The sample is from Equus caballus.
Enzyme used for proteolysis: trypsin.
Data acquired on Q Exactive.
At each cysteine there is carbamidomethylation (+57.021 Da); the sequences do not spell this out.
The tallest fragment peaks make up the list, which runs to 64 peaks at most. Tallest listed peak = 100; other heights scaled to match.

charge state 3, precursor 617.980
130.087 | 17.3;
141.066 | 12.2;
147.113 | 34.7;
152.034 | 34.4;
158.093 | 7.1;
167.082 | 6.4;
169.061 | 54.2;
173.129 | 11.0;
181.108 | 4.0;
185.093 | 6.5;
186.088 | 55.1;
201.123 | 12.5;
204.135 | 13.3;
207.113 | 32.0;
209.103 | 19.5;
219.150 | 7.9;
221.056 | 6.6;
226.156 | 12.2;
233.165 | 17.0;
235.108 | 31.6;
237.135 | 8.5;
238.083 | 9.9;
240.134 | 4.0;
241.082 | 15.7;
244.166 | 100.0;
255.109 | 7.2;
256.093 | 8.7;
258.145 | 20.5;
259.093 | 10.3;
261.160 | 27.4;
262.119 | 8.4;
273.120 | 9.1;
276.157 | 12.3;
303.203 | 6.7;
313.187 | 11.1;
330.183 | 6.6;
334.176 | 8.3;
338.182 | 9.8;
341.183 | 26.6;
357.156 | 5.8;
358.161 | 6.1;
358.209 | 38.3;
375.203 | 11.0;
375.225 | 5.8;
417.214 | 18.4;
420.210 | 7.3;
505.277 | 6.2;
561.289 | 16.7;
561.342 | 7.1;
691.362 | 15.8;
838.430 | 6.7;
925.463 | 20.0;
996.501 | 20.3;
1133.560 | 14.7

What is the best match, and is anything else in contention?
GQSFVTVHASFGGTTVEK (very strong, 99%)

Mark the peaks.
130.09 = y1-NH3; 147.11 = y1; 158.09 = a2; 169.06 = b2-NH3; 186.09 = b2; 255.11 = b3-H2O; 256.09 = b3-NH3; 258.15 = y2-H2O; 262.12 = internal FGG; 273.12 = b3; 276.16 = y2; 334.18 = internal SFV; 338.18 = internal TVH; 375.23 = y3; 420.21 = b8-NH3²⁺; 691.36 = y7; 838.43 = y8; 925.46 = y9; 996.50 = y10; 1133.56 = y11

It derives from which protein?
Complement C3 (C3, A0A9L0RG95), residues 175 to 192.

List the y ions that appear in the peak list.
y1, y2, y3, y7, y8, y9, y10 and y11.

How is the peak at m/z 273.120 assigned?
At m/z 273.120: b3, corresponding to the first 3 residues (GQS), charge 1+.

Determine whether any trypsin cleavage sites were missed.
None.